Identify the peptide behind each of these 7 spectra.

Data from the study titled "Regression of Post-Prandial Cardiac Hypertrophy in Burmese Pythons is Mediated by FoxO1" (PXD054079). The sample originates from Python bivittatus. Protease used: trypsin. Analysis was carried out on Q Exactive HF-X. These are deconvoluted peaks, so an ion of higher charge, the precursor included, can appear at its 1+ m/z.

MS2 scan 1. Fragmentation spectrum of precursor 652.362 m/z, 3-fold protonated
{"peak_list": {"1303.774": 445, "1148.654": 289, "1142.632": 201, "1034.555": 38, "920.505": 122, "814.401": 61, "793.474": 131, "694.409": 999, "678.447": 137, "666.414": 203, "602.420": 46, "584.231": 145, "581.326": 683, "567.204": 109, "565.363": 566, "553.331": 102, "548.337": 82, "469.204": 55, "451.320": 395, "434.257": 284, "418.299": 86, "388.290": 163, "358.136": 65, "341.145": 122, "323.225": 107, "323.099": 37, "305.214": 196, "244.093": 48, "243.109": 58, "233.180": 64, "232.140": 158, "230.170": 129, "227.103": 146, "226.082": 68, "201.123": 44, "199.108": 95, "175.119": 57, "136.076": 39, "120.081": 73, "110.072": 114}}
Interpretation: [+304.2071]-EFLPENQDINK[+304.2071]
Certainty: 0.99
Modifications: a TMTpro tag on the N-terminus and a TMTpro tag on K11
Formula: C75[13C]14H141N17[15N]4O27
Theoretical neutral mass: 1954.0657 Da
Organism: Python bivittatus
Neutral mass: 1954.064 Da
Fragment ions: {"y1": 451.320, "y2": 565.363, "y3": 678.447, "y4": 793.474, "b1": 434.257, "b2": 581.326, "b3": 694.409, "b5": 920.505, "b6": 1034.555, "y2-NH3": 548.337, "a2": 553.331, "a3": 666.414, "int PE-CO": 199.108, "int EN-H2O": 226.082, "int PE": 227.103, "int NQ": 243.109, "int EN": 244.093, "int PEN": 341.145, "int NQD": 358.136, "int PENQ": 469.204, "int PENQD": 584.231, "imm(F)": 120.081, "tag ion": 305.214}

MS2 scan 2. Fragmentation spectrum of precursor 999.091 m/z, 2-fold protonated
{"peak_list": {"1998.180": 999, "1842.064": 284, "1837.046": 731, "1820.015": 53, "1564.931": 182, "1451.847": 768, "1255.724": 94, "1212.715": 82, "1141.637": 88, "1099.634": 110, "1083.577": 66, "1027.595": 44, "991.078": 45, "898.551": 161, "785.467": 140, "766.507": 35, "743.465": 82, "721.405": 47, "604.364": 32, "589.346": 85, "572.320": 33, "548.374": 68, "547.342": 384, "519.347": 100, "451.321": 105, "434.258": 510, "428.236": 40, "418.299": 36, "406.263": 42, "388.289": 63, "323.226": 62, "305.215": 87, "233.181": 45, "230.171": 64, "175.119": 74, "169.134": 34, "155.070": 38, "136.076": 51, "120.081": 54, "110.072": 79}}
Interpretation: [+304.2071]-EIPVLNELPVPFVAR
Certainty: 0.99
Modifications: a TMTpro tag on the N-terminus
Formula: C88[13C]7H154N20[15N]2O24
Theoretical neutral mass: 1996.1682 Da
Organism: Python bivittatus
Neutral mass: 1996.167 Da
Fragment ions: {"y1": 175.119, "y5": 589.346, "y7": 785.467, "y8": 898.551, "y9": 1027.595, "y10": 1141.637, "b1": 434.258, "b2": 547.342, "b4": 743.465, "b7": 1099.634, "b8": 1212.715, "y5-NH3": 572.320, "a1": 406.263, "a2": 519.347, "imm(F)": 120.081, "tag ion": 305.215}

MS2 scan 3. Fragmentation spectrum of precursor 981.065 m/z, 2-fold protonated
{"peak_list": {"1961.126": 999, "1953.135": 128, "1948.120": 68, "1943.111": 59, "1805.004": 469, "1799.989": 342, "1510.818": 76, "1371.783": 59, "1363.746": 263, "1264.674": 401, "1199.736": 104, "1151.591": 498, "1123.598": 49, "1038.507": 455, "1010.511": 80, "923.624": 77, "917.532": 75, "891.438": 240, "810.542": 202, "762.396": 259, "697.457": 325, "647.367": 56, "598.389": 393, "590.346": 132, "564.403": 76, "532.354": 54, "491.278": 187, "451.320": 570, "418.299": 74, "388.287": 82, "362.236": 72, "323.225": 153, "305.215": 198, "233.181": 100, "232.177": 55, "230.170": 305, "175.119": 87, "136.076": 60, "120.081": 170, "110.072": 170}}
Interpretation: [+304.2071]-GEVGDEFIIVFK[+304.2071]
Certainty: 0.99
Modifications: a TMTpro tag on the N-terminus and a TMTpro tag on K12
Formula: C80[13C]14H147N15[15N]4O25
Theoretical neutral mass: 1960.1167 Da
Organism: Python bivittatus
Neutral mass: 1960.115 Da
Fragment ions: {"y1": 451.320, "y2": 598.389, "y3": 697.457, "y4": 810.542, "y5": 923.624, "y7": 1199.736, "y9": 1371.783, "b1": 362.236, "b2": 491.278, "b3": 590.346, "b4": 647.367, "b5": 762.396, "b6": 891.438, "b7": 1038.507, "b8": 1151.591, "b9": 1264.674, "b10": 1363.746, "b11": 1510.818, "a7": 1010.511, "a8": 1123.598, "precursor": 1961.126, "imm(F)": 120.081, "tag ion": 305.215}

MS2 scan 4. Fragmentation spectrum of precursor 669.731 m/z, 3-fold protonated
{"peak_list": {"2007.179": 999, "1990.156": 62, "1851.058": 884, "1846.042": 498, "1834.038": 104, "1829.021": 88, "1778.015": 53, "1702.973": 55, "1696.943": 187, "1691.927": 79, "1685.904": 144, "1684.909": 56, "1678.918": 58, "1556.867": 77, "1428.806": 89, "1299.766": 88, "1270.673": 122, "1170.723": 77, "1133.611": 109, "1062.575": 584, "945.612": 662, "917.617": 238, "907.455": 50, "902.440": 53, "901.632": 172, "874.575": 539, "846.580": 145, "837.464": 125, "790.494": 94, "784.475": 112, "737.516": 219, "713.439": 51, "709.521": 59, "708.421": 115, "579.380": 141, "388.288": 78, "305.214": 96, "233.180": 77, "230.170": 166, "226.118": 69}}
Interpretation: [+304.2071]-K[+304.2071]HAPQEEQK[+304.2071]
Certainty: 0.99
Modifications: a TMTpro tag on the N-terminus, a TMTpro tag on K1 and a TMTpro tag on K9
Formula: C70[13C]21H150N18[15N]6O25
Theoretical neutral mass: 2006.1731 Da
Organism: Python bivittatus
Neutral mass: 2006.171 Da
Fragment ions: {"y2": 579.380, "y3": 708.421, "y4": 837.464, "y6": 1062.575, "y7": 1133.611, "y8": 1270.673, "b1": 737.516, "b2": 874.575, "b3": 945.612, "b5": 1170.723, "b6": 1299.766, "b7": 1428.806, "b8": 1556.867, "a1": 709.521, "a2": 846.580, "a3": 917.617, "precursor": 2007.179, "int PQ": 226.118, "tag ion": 305.214}

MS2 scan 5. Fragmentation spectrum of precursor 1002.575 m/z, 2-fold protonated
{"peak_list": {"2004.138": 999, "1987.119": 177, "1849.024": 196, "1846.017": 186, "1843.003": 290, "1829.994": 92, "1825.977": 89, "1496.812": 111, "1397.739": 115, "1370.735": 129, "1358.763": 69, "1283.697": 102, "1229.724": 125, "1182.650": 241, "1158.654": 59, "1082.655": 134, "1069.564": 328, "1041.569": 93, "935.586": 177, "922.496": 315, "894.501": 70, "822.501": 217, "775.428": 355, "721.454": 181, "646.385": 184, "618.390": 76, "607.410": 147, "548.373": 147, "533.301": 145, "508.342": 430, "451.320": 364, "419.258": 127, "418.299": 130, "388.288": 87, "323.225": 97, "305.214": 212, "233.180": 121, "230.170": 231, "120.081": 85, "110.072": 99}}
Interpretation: [+304.2071]-NNLEFFLTNVGK[+304.2071]
Certainty: 0.99
Modifications: a TMTpro tag on the N-terminus and a TMTpro tag on K12
Formula: C80[13C]14H148N18[15N]4O25
Theoretical neutral mass: 2003.1337 Da
Organism: Python bivittatus
Neutral mass: 2003.135 Da
Fragment ions: {"y1": 451.320, "y2": 508.342, "y3": 607.410, "y4": 721.454, "y5": 822.501, "y6": 935.586, "y7": 1082.655, "y8": 1229.724, "y9": 1358.763, "b1": 419.258, "b2": 533.301, "b3": 646.385, "b4": 775.428, "b5": 922.496, "b6": 1069.564, "b7": 1182.650, "b8": 1283.697, "b9": 1397.739, "b10": 1496.812, "a3": 618.390, "a5": 894.501, "a6": 1041.569, "precursor": 2004.138, "imm(F)": 120.081, "tag ion": 305.214}

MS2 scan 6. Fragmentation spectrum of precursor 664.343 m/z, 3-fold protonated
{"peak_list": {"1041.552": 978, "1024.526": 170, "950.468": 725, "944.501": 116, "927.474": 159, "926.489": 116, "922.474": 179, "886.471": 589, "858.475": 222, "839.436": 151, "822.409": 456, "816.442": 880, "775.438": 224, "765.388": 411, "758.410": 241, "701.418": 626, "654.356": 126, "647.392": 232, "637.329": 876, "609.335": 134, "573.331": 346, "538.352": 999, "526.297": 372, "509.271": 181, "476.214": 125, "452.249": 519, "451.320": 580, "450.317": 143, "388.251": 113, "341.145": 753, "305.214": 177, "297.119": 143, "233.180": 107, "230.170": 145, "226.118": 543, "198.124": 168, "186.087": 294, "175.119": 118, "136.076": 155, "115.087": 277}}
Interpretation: [+304.2071]-M[+15.9949]GQQGQPQDYSK[+304.2071]
Certainty: 0.99
Modifications: a TMTpro tag on the N-terminus, oxidation on M1 and a TMTpro tag on K12
Formula: C72[13C]14H137N19[15N]4O28S
Theoretical neutral mass: 1990.0075 Da
Organism: Python bivittatus
Neutral mass: 1990.007 Da
Fragment ions: {"y1": 451.320, "y2": 538.352, "y3": 701.418, "y4": 816.442, "y5": 944.501, "y6": 1041.552, "b1": 452.249, "b2": 509.271, "b3": 637.329, "b4": 765.388, "b5": 822.409, "b6": 950.468, "y5-H2O": 926.489, "y5-NH3": 927.474, "y6-NH3": 1024.526, "b3-CH4SO": 573.331, "b5-CH4SO": 758.410, "b6-CH4SO": 886.471, "a3": 609.335, "a6": 922.474, "int GQ": 186.087, "int QP-CO": 198.124, "int QP": 226.118, "int PQD": 341.145, "imm(Y)": 136.076, "tag ion": 305.214}

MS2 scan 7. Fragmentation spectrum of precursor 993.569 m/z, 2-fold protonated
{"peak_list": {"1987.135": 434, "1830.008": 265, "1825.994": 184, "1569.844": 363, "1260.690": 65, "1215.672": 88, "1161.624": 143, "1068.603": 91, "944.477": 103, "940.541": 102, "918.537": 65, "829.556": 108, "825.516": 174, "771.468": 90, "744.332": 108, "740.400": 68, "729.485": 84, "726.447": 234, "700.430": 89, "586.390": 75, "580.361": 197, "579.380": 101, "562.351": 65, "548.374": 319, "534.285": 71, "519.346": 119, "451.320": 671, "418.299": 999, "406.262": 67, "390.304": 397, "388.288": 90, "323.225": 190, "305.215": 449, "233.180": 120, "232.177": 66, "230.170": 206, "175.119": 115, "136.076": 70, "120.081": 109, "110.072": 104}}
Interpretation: [+304.2071]-LPANAFQDVFQK[+304.2071]
Certainty: 0.99
Modifications: a TMTpro tag on the N-terminus and a TMTpro tag on K12
Formula: C80[13C]14H146N18[15N]4O24
Theoretical neutral mass: 1985.1231 Da
Organism: Python bivittatus
Neutral mass: 1985.123 Da
Fragment ions: {"y1": 451.320, "y2": 579.380, "y3": 726.447, "y4": 825.516, "y5": 940.541, "y6": 1068.603, "y7": 1215.672, "b1": 418.299, "b3": 586.390, "b4": 700.430, "b5": 771.468, "b6": 918.537, "b8": 1161.624, "b9": 1260.690, "y2-NH3": 562.351, "a1": 390.304, "imm(F)": 120.081, "tag ion": 305.215}